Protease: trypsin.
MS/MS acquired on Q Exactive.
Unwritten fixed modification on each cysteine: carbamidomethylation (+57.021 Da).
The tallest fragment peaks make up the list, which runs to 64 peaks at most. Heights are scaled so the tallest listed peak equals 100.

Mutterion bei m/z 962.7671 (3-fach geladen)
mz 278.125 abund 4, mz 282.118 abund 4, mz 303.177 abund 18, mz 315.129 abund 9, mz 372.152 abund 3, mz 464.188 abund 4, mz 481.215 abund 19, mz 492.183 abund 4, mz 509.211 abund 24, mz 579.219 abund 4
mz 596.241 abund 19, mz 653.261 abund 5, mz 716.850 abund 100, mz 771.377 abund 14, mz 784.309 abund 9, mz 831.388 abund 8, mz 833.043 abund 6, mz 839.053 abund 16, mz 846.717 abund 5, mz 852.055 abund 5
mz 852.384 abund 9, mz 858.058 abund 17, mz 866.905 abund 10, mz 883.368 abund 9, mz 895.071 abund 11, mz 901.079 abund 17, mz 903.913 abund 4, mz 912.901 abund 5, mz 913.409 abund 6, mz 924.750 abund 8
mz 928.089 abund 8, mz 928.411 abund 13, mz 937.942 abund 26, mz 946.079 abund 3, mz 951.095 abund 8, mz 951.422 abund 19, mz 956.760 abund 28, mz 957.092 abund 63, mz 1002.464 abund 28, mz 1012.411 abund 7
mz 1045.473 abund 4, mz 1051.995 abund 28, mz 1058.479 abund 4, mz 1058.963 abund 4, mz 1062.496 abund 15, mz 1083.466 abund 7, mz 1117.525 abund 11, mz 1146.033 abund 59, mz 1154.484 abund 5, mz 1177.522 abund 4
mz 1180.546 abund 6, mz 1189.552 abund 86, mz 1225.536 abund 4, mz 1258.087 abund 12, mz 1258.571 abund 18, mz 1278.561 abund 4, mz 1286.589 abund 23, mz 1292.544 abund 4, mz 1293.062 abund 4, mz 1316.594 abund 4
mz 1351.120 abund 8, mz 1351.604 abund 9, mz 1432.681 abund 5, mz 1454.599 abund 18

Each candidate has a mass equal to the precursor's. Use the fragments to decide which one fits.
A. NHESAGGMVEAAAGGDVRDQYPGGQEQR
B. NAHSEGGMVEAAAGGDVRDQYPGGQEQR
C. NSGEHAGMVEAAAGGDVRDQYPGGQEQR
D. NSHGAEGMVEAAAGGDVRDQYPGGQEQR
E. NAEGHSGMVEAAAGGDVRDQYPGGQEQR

E fits best. Matches among the b and y ions: 25 for A, 26 for B, 25 for C, 25 for D and 32 for E.

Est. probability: 99%
Identified fragments: internal GHS (282.118), y_2 (303.177), b_3 (315.129), b_4 (372.152), a_5 (481.215), b_5-NH3 (492.183), b_5 (509.211), b_6-NH3 (579.219), b_6 (596.241), b_7 (653.261), y_12^2+ (716.850), y_7 (771.377), b_8 (784.309), y_15^2+ (831.388), y_25^3+ (858.058), y_16^2+ (866.905), b_9 (883.368), y_26^3+ (901.079), b_19^2+ (912.901), b_19^2+ isotope (913.409), y_27^3+ (924.750), y_18^2+ (937.942), parent-H2O^3+ (956.760), parent-NH3^3+ (957.092), y_19^2+ (1002.464), b_10 (1012.411), y_9-NH3 (1045.473), y_20^2+ (1051.995), b_21^2+ (1058.479), y_9 (1062.496), b_11 (1083.466), y_21^2+ (1117.525), y_22^2+ (1146.033), b_12 (1154.484), y_10 (1177.522), y_23-H2O^2+ (1180.546), y_23^2+ (1189.552), b_13 (1225.536), y_24^2+ (1258.087), y_25^2+ (1286.589), b_26^2+ (1292.544), y_11-NH3 (1316.594), y_26^2+ (1351.120), y_12 (1432.681), b_16 (1454.599)